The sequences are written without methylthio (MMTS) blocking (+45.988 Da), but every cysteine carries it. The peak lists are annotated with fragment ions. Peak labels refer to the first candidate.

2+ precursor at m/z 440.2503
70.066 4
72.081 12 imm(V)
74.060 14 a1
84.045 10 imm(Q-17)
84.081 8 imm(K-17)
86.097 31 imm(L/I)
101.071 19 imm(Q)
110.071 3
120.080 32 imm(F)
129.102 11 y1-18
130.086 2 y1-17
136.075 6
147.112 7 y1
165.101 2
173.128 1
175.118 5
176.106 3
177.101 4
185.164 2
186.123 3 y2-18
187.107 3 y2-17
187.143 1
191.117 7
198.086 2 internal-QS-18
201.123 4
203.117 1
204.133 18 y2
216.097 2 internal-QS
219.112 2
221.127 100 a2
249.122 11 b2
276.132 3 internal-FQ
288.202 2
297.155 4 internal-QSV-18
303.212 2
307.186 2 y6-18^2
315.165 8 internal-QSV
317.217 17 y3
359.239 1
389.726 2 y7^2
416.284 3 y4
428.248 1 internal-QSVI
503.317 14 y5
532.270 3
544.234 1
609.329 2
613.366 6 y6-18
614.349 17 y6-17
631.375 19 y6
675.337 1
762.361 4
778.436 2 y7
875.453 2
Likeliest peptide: TFQSVIGK
Confidence: 99%
Elemental formula: C40H66N10O12
Theoretical neutral mass: 878.4862 Da
Share of listed intensity explained: 86%
Bond coverage: 7 of 7
Species: Saccharomyces cerevisiae
Measured neutral mass: 878.486 Da
Order not shown by the fragments: none

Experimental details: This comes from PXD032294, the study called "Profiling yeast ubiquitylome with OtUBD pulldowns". Source organism: Saccharomyces cerevisiae. Sample conditions: material: whole cell lysate, affinity pulldown eluate; medium: YPD; time: mid-exponential phase. Peptides were generated by digestion with trypsin. The instrument used was Q Exactive.